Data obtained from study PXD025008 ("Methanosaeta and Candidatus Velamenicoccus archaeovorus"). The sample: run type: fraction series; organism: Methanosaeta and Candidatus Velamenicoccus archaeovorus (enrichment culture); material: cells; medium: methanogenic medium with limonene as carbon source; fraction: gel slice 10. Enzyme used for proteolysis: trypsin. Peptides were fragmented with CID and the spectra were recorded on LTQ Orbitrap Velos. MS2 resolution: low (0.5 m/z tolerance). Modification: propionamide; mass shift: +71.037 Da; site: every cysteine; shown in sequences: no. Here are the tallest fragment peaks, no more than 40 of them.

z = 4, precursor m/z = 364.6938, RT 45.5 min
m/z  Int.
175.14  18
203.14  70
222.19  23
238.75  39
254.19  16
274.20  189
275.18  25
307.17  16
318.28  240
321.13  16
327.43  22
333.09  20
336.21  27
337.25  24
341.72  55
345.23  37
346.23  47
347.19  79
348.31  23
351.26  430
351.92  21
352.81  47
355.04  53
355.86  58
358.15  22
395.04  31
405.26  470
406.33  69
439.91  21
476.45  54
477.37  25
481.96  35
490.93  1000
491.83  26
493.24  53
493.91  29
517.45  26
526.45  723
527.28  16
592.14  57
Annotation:
175.14,y1
274.20,y2
405.26,y3
358.15,b4
490.93,b9 2+
526.45,b10 2+
351.26,b10 3+
406.33,y3 M+1
First choice: GKGDLSHWVAMVR
Assignment confidence: almost certain
Not ruled out: none found
Modified residues: none | Elemental formula: C64H102N20O17S | Share of listed intensity explained: 69% | Bond coverage: 5 of 12 | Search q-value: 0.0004 | Precursor neutral mass: 1454.746 Da